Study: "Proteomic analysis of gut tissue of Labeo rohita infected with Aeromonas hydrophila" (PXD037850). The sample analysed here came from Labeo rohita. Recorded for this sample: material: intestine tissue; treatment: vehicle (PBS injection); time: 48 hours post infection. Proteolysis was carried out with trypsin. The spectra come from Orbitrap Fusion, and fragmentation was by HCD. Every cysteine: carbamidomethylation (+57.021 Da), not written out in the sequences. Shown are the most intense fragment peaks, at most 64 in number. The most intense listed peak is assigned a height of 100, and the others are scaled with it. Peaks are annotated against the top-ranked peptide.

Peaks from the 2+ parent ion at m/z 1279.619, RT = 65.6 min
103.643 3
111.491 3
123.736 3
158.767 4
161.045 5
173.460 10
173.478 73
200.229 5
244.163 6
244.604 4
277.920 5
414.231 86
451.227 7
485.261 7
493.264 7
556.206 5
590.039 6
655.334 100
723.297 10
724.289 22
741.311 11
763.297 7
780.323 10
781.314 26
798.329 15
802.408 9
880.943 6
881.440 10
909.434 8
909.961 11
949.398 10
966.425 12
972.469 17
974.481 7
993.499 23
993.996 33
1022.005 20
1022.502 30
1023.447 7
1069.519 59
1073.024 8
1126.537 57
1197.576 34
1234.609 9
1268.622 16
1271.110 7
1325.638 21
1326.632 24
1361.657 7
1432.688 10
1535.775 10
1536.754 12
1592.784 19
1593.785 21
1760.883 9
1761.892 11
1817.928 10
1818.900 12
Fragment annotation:
244.163 → y2+ +PK
414.231 → y4+ +P(+15.99)G
485.261 → y5+ +A
655.334 → y7+ +P(+15.99)G
802.408 → y8+ +F
972.469 → y10+ +P(+15.99)G
1069.519 → y11+ +P
1126.537 → y12+ +G
1197.576 → y13+ +A
1268.622 → y14+ +A
1325.638 → y15+ +G
1535.775 → y17+ +PL
1592.784 → y18+ +G
1760.883 → y20+ +PA
880.943 → y20++
1817.928 → y21+ +G
993.499 → y23++ +PA
1022.005 → y24++ +G
741.311 → b9+
798.329 → b10+ +G
966.425 → b12+ +PA
1023.447 → b13+ +G
1432.688 → b18+
723.297 → b9-H2O+
724.289 → b9-NH3+
780.323 → b10-H2O+
781.314 → b10-NH3+
949.398 → b12-NH3+
1271.110 → precursor-NH3++
451.227 → PAGPAG internal
881.440 → y20++ isotope
993.996 → y23++ isotope
1022.502 → y24++ isotope
1326.632 → y15+ isotope
1593.785 → y18+ isotope
1761.892 → y20+ isotope
First choice: GADGNTGPAGPAGPLGAAGPP(+15.99)GFP(+15.99)GAP(+15.99)GPK
Conf.: 0.70
Other contenders: none of these (prob. 0.30)